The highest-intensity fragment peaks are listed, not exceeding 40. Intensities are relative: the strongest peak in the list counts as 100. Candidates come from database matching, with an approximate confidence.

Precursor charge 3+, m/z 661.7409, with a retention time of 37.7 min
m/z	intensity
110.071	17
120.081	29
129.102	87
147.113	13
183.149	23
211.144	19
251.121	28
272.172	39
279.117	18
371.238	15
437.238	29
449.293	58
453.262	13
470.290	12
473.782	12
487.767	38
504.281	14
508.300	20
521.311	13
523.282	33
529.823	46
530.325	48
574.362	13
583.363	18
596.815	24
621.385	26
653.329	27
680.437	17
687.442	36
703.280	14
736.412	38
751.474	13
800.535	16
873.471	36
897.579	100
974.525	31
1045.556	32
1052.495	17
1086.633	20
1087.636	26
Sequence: KINNLKDFLPLLEKVAK
P(correct): 90%
Chemical formula: C93H159N23O24
Calculated monoisotopic mass: 1982.1928 Da
Mass error: +4.0 ppm
Bonds covered: 6 of 16
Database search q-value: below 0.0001
Protein: Chaperonin GroEL (groEL, B2UKV8)
Residues: 225-241
Taxon: Akkermansia muciniphila
Stretches of unproven order: K1-L5, K6-L9, E13-A16
Annotation: 120.081 [immonium F] | 129.102 [y1-H2O] | 147.113 [y1] | 449.293 [y8++] | 504.281 [internal LKDF] | 574.362 [y5] | 583.363 [b5] | 680.437 [internal PLLEKV] | 687.442 [y6] | 800.535 [y7] | 897.579 [y8] | 1086.633 [b9] | 1087.636 [b9 13C]

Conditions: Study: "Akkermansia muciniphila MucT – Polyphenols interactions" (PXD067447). organism=Akkermansia muciniphila ATCC BAA-835. Digestion of the proteins employed trypsin. Run on Orbitrap Exploris 480, fragmented with HCD.